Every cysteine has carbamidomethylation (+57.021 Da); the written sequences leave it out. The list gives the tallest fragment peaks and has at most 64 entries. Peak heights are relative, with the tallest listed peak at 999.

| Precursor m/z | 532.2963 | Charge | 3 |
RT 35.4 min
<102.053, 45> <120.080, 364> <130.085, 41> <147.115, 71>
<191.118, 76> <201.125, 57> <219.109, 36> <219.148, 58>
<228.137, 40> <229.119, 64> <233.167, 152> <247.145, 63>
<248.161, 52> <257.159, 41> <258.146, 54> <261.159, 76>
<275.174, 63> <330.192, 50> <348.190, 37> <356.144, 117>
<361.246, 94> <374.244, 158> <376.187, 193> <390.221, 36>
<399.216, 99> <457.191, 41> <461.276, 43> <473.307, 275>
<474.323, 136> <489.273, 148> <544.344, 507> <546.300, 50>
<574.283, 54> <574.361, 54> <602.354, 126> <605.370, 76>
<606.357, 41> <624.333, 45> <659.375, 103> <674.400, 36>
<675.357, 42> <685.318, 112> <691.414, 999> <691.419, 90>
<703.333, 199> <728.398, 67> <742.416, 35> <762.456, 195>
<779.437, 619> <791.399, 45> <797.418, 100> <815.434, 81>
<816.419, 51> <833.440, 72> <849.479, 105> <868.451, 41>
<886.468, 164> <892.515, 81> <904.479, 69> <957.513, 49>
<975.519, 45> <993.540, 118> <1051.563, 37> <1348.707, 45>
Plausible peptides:
#1 LFDLLGSSAFAVVQK 90%
Mods: none | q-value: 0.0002 | Order not shown by the fragments: L1-F2
Fragment matches:
147.115	y(1) +K
275.174	y(2) +Q
374.244	y(3) +V
473.307	y(4) +V
544.344	y(5) +A
691.414	y(6) +F
762.456	y(7) +A
849.479	y(8) +S
993.540	y(10) +GS
261.159	b(2) +LF
376.187	b(3) +D
489.273	b(4) +L
602.354	b(5) +L
659.375	b(6) +G
833.440	b(8) +SS
904.479	b(9) +A
1051.563	b(10) +F
130.085	y(1)-NH3
257.159	y(2)-H2O
258.146	y(2)-NH3
674.400	y(6)-NH3
975.519	y(10)-H2O
728.398	b(7)-H2O
815.434	b(8)-H2O
886.468	b(9)-H2O
233.167	a(2)
348.190	a(3)
461.276	a(4)
574.361	a(5)
201.125	int. DL-CO
229.119	int. DL
120.080	immonium F
Likely interfering peptide: VFTPEEISSMILTK (3+), giving b(2) 247.145, y(2) 248.161, y(3) 361.246, b(5) 574.283, y(5) 605.370, b(6) 703.333, y(7) 779.437, b(7) 816.419, y(8) 892.515, y(12) 1348.707

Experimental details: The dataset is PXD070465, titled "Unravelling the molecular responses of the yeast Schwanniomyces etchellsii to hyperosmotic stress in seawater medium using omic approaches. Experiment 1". Conditions of this sample: organism: Schwanniomyces etchellsii; strain: CECT 11406; material: yeast cells. Protease for the digest: trypsin. Instrument | TripleTOF 6600+.